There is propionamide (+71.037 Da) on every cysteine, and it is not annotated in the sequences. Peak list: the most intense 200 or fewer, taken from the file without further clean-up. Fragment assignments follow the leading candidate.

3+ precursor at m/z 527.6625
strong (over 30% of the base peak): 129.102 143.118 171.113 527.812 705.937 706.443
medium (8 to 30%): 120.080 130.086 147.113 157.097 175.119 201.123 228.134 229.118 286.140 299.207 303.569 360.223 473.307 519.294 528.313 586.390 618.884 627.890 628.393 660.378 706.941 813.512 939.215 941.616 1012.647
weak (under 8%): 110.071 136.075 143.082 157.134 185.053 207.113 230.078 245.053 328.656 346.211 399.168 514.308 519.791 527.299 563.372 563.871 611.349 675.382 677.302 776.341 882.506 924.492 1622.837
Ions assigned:
* 147.113 = y1 +K
* 360.223 = y4 +GGV
* 473.307 = y5 +L
* 586.390 = y6 +I
* 813.512 = y8 +NI
* 941.616 = y9 +K
* 1012.647 = y10 +A
* 563.372 = y11²⁺ +I
* 627.890 = y12²⁺ +E
* 705.937 = y14²⁺ +GV
* 171.113 = b2 +GL
* 228.134 = b3 +G
* 882.506 = b9
* 129.102 = y1-H2O
* 130.086 = y1-NH3
* 618.884 = y12-H2O²⁺
* 143.118 = a2
* 157.097 = int GV
* 201.123 = int VE-CO
* 229.118 = int VE
* 286.140 = int GVE
* 563.871 = y11²⁺ isotope
* 628.393 = y12²⁺ isotope
* 706.443 = y14²⁺ isotope
* 706.941 = y14²⁺ 2nd isotope
Peptide call: GLGVEIAKNIILGGVK
Estimated confidence: 0.99
Other candidates: none close
Elemental formula: C72H129N19O20
Calculated mass: 1579.9661 Da
Precursor error: -0.3 ppm
Explained intensity: 62%
Taxon: Bos taurus
Order taken from the database: G1-L2, G13-V15

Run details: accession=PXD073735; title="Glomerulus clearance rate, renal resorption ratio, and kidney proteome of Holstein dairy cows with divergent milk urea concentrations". Taxonomy: Bos taurus. Sample details: strain: German Holstein; material: kidney cortex and medulla; medium: total mixed ration, 15% crude protein. Digestion was done with trypsin. Tandem mass spectra were obtained on Q Exactive HF.